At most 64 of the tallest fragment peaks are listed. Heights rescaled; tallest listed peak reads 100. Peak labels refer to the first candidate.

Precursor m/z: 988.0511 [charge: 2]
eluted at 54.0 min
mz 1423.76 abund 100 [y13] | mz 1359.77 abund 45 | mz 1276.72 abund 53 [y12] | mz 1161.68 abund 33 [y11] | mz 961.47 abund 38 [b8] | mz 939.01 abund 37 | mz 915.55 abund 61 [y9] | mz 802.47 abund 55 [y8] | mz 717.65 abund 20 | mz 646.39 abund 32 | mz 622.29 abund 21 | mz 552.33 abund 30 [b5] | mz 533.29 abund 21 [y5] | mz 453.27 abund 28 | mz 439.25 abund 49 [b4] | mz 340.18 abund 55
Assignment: VPIEIM[Oxidation]DFVIGVLDSIAK
Confidence: 0.90
Mods: oxidation on M6; Error: +6.5 ppm; Matched intensity: 65%; Cleavages seen: 8 of 17; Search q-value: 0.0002

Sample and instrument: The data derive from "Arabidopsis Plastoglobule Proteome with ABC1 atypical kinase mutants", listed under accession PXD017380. Taxonomy: Arabidopsis thaliana. Sample details: strain: Col-0; time: 2.5 weeks growth; medium: soil, 16 hour photoperiod. enzyme=trypsin. The mass spectrometer was Q Exactive.